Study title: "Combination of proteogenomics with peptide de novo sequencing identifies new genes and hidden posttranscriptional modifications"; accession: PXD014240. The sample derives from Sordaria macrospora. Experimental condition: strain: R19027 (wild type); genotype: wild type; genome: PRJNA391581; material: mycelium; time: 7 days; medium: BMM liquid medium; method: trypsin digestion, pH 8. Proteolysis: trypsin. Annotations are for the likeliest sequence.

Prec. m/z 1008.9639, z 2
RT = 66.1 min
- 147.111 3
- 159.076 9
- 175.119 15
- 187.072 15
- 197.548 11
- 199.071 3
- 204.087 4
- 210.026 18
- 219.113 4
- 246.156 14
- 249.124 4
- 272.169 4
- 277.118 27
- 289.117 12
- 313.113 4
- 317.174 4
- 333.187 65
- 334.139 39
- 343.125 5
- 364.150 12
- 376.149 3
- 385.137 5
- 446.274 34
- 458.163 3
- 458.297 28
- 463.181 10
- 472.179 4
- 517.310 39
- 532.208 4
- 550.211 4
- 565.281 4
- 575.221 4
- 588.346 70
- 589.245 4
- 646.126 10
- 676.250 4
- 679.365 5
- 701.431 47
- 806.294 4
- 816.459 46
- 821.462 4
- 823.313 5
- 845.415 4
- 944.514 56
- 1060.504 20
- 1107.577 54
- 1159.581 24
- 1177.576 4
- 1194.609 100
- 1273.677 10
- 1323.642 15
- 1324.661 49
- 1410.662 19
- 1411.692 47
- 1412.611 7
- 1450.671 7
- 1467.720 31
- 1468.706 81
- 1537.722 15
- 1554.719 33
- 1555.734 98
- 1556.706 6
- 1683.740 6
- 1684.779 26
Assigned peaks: a2 (159.076) | y1 (175.119) | b2 (187.072) | int(AF) (219.113) | y2 (246.156) | int(FE-CO) (249.124) | int(FE) (277.118) | y3 (333.187) | b3 (334.139) | int(FES) (364.150) | y4 (446.274) | b4 (463.181) | y5 (517.310) | b5-H2O (532.208) | b5 (550.211) | y6 (588.346) | b7-H2O (676.250) | y7 (701.431) | y8 (816.459) | b8 (823.313) | y9 (944.514) | y10 (1107.577) | y11-NH3 (1177.576) | y11 (1194.609) | y12 (1323.642) | y13 (1410.662) | y14-NH3 (1450.671) | y14 (1467.720) | y15-NH3 (1537.722) | y15 (1554.719)
Sequence: DAFESGSESYQDIAALSAR
How sure: 99%
Mods: none
Monoisotopic mass: 2015.9072 Da
Intensity explained: 61%
Backbone bonds with an ion: 17 of 18
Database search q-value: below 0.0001
Protein match: Glutaminase A (SMACR_02525, A0A8S8ZQD4)
Organism: Sordaria macrospora
Precursor neutral mass: 2015.913 Da
Order not fixed by the main ion series: D1-A2